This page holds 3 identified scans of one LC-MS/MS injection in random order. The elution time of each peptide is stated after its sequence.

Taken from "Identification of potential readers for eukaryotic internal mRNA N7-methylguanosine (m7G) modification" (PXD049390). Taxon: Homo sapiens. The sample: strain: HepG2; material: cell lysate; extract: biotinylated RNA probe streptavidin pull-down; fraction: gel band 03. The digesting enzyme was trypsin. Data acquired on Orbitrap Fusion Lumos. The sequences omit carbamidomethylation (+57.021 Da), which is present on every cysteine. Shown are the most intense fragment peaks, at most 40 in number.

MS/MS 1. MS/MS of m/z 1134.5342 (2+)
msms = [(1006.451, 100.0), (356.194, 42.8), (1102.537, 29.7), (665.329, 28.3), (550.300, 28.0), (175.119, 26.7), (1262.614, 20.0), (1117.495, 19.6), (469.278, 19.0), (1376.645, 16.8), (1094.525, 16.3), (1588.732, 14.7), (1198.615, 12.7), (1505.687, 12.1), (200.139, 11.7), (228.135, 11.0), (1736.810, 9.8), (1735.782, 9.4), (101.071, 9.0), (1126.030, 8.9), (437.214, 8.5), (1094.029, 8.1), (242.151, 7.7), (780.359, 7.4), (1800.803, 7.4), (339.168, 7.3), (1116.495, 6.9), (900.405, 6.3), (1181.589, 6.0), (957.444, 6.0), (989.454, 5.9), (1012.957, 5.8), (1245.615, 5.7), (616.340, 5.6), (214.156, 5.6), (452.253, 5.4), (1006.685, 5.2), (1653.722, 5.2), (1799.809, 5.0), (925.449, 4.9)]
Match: NLQLFM[Oxidation]ENKQPEDDLFDR (99%)
Identified fragments: 101.071 Imm-Q | 175.119 y1 | 200.139 a2 | 214.156 int(LQ-CO) | 228.135 b2 | 242.151 int(LQ) | 339.168 b3-NH3 | 356.194 b3 | 437.214 y3 | 452.253 b4-NH3 | 469.278 b4 | 550.300 y4 | 616.340 b5 | 665.329 y5 | 780.359 y6 | 900.405 y14(2+) | 989.454 b8-NH3 | 1102.537 prec-CH4SO(2+) | 1116.495 y9-H2O | 1117.495 y9-NH3 | 1126.030 prec-NH3(2+) | 1198.615 b10-CH4SO | 1262.614 b10 | 1376.645 y11 | 1505.687 y12 | 1588.732 y13-CH4SO | 1799.809 y14 | 1800.803 y14+i
Eluted at 22.6 min

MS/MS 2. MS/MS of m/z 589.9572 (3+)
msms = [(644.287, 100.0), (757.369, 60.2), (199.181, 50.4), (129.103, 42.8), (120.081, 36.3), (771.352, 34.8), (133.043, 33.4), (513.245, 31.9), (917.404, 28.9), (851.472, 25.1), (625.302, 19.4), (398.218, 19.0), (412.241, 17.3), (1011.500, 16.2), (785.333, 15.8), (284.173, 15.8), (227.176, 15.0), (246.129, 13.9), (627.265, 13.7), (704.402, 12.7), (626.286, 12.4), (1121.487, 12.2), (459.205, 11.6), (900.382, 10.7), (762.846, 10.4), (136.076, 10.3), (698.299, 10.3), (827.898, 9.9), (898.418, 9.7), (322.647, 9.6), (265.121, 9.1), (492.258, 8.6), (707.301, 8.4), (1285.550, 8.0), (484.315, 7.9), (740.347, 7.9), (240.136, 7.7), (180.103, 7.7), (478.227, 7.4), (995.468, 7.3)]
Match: LLKEYGFCIMDNHK (99%)
Identified fragments: 120.081 Imm-F | 129.103 y1-H2O | 133.043 Imm-C(cam) | 136.076 Imm-Y | 199.181 a2 | 227.176 b2 | 284.173 y2 | 322.647 y5(2+) | 398.218 y3 | 459.205 y7(2+) | 484.315 b4 | 513.245 y4 | 627.265 y5-NH3 | 644.287 y5 | 698.299 y11-H2O(2+) | 704.402 b6 | 707.301 y11(2+) | 740.347 y6-NH3 | 757.369 y6 | 762.846 y12-NH3(2+) | 771.352 y12(2+) | 827.898 y13(2+) | 851.472 b7 | 900.382 y7-NH3 | 917.404 y7 | 1011.500 b8 | 1121.487 y9
Eluted at 21.3 min

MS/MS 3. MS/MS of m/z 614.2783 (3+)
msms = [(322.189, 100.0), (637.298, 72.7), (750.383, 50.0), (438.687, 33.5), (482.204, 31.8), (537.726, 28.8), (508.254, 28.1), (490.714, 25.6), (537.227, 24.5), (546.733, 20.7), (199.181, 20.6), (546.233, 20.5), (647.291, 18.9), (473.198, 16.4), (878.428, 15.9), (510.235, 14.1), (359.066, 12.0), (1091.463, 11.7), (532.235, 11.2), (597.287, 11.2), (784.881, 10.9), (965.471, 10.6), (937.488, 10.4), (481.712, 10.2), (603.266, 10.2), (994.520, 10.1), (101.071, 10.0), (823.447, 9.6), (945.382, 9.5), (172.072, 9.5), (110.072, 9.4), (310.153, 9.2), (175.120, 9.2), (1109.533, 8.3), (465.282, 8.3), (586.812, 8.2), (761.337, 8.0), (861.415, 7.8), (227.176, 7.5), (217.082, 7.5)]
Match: SGDHLHNDSQIEADFR (99%)
Identified fragments: 101.071 Imm-Q | 110.072 Imm-H | 175.120 y1 | 322.189 y2 | 438.687 b8(2+) | 473.198 b9-H2O(2+) | 482.204 b9(2+) | 508.254 y4 | 510.235 b5 | 532.235 y9-NH3(2+) | 537.227 b10-H2O(2+) | 537.726 b10-NH3(2+) | 546.233 b10(2+) | 546.733 b10(2+)+i | 637.298 y5 | 647.291 b6 | 750.383 y6 | 761.337 b7 | 861.415 y7-NH3 | 945.382 b9-H2O | 965.471 y8 | 1091.463 b10
Eluted at 17.6 min